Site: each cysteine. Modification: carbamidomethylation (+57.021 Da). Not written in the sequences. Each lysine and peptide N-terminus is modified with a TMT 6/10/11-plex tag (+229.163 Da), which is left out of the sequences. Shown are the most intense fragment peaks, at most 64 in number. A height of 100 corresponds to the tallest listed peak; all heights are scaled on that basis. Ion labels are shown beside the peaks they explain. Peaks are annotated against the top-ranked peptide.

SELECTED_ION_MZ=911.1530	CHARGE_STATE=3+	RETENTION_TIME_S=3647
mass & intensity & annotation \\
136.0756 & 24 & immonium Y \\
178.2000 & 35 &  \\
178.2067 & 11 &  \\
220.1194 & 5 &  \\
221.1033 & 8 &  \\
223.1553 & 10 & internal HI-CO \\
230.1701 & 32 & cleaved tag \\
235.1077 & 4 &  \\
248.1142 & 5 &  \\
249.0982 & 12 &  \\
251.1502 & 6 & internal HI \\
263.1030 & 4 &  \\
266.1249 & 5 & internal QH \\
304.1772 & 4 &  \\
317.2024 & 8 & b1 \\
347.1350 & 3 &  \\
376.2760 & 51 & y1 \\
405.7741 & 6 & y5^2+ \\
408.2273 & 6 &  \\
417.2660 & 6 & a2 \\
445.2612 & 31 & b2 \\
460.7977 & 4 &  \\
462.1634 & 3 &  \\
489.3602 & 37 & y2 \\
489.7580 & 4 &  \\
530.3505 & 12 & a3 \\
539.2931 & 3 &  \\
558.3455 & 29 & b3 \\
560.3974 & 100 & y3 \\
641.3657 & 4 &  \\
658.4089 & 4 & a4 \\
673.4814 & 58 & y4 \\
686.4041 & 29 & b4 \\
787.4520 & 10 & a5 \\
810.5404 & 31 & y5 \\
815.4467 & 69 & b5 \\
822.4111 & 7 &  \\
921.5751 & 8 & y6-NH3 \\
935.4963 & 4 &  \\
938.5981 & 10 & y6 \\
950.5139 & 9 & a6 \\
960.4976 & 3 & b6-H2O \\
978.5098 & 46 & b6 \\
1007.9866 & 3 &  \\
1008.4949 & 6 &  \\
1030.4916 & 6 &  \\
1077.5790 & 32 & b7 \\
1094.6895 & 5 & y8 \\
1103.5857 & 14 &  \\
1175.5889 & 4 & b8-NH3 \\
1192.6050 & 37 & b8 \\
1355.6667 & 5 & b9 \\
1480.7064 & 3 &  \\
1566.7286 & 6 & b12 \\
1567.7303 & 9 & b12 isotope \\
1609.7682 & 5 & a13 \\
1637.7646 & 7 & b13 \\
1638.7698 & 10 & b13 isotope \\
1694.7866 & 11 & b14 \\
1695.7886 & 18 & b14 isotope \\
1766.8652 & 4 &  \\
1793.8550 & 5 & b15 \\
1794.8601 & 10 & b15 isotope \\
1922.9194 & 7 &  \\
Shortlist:
1. SQIQEYVDYN(-nh3)GGAGVQHIALK (more likely than not)

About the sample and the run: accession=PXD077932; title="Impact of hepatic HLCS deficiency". The sample was prepared from Mus musculus. Protease for the digest: trypsin. Fragmentation: HCD; instrument: Orbitrap Fusion Lumos.